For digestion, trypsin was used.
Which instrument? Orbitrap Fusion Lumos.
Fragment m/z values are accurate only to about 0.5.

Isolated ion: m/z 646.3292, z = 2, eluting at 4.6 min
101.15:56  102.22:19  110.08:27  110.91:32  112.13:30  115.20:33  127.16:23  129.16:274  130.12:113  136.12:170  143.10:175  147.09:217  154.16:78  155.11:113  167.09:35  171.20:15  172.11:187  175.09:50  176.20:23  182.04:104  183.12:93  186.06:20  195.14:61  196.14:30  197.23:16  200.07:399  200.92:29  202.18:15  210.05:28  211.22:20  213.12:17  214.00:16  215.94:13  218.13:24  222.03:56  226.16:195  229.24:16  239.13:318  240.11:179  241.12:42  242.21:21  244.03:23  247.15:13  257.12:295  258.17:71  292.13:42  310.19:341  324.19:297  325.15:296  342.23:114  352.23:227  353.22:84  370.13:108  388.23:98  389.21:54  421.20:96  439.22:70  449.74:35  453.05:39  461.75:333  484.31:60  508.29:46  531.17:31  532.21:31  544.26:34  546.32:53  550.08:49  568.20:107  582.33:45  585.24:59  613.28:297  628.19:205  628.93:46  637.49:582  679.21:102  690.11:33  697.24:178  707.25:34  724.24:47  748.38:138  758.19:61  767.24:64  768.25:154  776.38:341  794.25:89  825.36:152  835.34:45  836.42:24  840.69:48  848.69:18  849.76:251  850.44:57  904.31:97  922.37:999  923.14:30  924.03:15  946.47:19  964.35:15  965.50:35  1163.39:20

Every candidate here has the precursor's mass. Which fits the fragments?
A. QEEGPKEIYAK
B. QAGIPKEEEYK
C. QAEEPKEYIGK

Option B.

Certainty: 0.99
Fragment assignments: 147.09 = y1, 310.19 = y2, 439.22 = y3, 568.20 = y4, 697.24 = y5, 825.36 = y6, 922.37 = y7, 461.75 = y7²⁺, 582.33 = y10²⁺, 200.07 = b2, 257.12 = b3, 370.13 = b4, 724.24 = b7, 129.16 = y1-H2O, 292.13 = y2-H2O, 421.20 = y3-H2O, 679.21 = y5-H2O, 182.04 = b2-H2O, 239.13 = b3-H2O, 352.23 = b4-H2O, 707.25 = b7-NH3, 835.34 = b8-H2O, 965.50 = b9-NH3, 101.15 = a1, 172.11 = a2, 342.23 = a4, 637.49 = prec-H2O²⁺, 136.12 = imm(Y)